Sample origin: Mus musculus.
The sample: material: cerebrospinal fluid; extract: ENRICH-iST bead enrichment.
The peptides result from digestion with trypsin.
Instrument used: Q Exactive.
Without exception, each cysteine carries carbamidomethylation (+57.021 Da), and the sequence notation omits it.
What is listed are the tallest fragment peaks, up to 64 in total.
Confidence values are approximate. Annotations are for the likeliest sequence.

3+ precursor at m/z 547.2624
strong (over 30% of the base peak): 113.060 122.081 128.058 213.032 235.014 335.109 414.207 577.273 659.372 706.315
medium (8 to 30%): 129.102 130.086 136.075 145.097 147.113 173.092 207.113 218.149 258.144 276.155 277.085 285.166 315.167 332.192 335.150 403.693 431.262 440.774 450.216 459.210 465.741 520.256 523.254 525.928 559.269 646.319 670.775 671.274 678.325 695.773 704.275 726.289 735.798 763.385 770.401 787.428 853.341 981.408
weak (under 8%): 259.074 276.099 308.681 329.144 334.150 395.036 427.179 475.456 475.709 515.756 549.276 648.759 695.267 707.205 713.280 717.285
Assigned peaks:
  706.315 b(5)
  577.273 b(4)
  414.207 b(3)
  659.372 y(6)
  129.102 y(1)-H2O
  147.113 y(1)
  332.192 y(3)
  770.401 y(7)-NH3
  136.075 imm(Y)
  787.428 y(7)
  525.928 parent-CH4SO 3+
  431.262 y(4)
  853.341 b(6)
  981.408 b(7)
  130.086 y(1)-NH3
  218.149 y(2)
  523.254 y(9)-H2O 2+
  285.166 b(2)
  315.167 y(3)-NH3
  427.179 b(6) 2+
  549.276 a(4)
  329.144 int DVN
Best hit: RQEYEM[Oxidation]QLDVNAK
ID confidence: high
Monoisotopic mass: 1638.7672 Da
Share of listed intensity explained: 37%
Bonds covered: 10 of 12
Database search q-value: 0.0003
Protein match: Alpha-2-macroglobulin-P (A2m, Q6GQT1)
Precursor neutral mass: 1638.765 Da
Order not shown by the fragments: R1-Q2, L8-D9